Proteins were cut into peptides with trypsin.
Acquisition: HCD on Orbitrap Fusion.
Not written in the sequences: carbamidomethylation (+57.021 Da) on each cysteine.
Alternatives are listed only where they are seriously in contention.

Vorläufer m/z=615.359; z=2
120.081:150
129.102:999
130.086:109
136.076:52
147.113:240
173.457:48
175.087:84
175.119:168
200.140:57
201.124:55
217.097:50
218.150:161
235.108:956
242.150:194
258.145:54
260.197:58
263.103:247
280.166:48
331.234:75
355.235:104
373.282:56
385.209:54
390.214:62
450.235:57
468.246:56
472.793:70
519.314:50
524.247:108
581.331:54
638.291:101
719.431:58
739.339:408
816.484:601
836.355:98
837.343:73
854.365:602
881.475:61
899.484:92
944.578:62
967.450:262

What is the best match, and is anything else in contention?
DGIKPSLSTLAK
Est. probability: 0.99
Other possibilities: nothing close

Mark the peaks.
129.102	y1-H2O
130.086	y1-NH3
147.113	y1
200.140	y2-H2O
201.124	y2-NH3
218.150	y2
258.145	a3
331.234	y3
385.209	int. PSLS
472.793	y9++
519.314	y5
719.431	y7
816.484	y8
881.475	b9-H2O
899.484	b9
944.578	y9
Probable co-eluting peptide: DFIDTNGYER, charge 2, m/z 615.28; its peaks: y1 175.119, b2 263.103, y4 524.247, y5 638.291, y6 739.339, y7 854.365, y8 967.450